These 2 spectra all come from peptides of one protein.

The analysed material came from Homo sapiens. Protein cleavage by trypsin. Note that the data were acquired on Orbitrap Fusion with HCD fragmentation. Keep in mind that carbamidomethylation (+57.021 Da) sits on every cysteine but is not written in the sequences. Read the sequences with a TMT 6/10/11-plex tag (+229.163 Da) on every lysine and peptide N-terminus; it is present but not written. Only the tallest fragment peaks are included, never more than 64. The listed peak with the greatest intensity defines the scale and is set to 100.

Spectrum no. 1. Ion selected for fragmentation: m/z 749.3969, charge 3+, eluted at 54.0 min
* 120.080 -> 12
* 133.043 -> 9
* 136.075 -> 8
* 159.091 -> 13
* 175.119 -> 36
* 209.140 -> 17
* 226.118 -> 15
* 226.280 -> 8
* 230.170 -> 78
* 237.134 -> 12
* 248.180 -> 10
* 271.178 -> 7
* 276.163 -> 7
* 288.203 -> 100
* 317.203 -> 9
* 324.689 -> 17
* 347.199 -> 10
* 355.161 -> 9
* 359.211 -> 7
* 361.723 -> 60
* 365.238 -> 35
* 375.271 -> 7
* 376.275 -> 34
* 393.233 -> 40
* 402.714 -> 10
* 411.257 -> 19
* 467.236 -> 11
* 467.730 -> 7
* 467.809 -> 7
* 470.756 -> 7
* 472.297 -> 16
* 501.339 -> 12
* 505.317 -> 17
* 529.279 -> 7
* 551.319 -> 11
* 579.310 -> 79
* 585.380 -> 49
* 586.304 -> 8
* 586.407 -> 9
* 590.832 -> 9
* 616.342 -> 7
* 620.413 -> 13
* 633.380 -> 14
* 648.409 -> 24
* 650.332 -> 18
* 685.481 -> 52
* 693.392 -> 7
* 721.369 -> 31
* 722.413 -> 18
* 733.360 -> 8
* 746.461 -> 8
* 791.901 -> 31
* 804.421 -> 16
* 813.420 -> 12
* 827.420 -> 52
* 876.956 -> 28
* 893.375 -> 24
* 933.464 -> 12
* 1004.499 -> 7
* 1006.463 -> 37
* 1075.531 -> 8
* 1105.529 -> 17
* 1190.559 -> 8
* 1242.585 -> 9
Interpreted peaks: 376.28 y1 +K; 505.32 y2 +E; 633.38 y3 +Q; 746.46 y4 +L; 359.21 b1 +E; 472.30 b2 +I; 585.38 b3 +I; 361.72 b4^2 +H; 411.26 b5^2 +V; 590.83 b8^2 +LMD; 133.04 imm. C(cam); 230.17 whole tag
Potential peptides:
1) EIIHVLMDCCLQEK: confident

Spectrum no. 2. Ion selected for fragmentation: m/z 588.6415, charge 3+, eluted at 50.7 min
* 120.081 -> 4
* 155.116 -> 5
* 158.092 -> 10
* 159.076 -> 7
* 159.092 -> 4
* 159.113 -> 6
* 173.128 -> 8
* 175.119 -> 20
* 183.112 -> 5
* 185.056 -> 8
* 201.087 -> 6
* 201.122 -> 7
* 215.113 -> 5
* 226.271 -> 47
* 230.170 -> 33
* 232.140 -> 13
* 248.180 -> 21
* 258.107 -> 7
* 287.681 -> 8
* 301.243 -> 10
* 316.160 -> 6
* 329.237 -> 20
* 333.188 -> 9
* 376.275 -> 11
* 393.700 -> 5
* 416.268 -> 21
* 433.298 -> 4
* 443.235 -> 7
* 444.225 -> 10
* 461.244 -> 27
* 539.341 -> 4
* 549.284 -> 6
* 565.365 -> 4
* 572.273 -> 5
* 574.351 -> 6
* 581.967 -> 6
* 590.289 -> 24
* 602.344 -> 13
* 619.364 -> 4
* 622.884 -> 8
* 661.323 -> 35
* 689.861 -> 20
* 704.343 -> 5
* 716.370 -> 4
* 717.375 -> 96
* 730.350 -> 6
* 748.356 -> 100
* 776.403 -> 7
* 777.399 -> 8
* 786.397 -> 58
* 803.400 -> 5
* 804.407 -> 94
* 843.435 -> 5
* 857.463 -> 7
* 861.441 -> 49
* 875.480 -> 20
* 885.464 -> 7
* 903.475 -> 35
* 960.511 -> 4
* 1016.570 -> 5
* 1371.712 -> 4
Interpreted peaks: 175.12 y1 +R; 232.14 y2 +G; 333.19 y3 +T; 461.24 y4 +Q; 590.29 y5 +E; 661.32 y6 +A; 748.36 y7 +S; 861.44 y8 +L; 960.51 y9 +V; 329.24 b1 +V; 416.27 b2 +S; 602.34 b3 +W; 717.38 b4 +D; 804.41 b5 +S; 903.48 b6 +V; 1016.57 b7 +L; 158.09 y1-NH3; 215.11 y2-NH3; 316.16 y3-NH3; 443.24 y4-H2O; 444.23 y4-NH3; 572.27 y5-H2O; 730.35 y7-H2O; 843.44 y8-H2O; 786.40 b5-H2O; 885.46 b6-H2O; 301.24 a1; 574.35 a3; 875.48 a6; 159.08 internal SA; 173.13 internal LS-CO; 183.11 internal LS-H2O; 201.09 internal AE; 201.12 internal LS; 258.11 internal EQ; 159.09 imm. W; 230.17 whole tag
Potential peptides:
1) VSWDSVLSAEQTGR: confident

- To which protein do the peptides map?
  Nucleolar MIF4G domain-containing protein 1 (NOM1, Q5C9Z4).

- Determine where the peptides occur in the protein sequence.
  VSWDSVLSAEQTGR (595-608), EIIHVLMDCCLQEK (688-701).

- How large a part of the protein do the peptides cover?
  Together they cover 28 out of 860 residues (3%).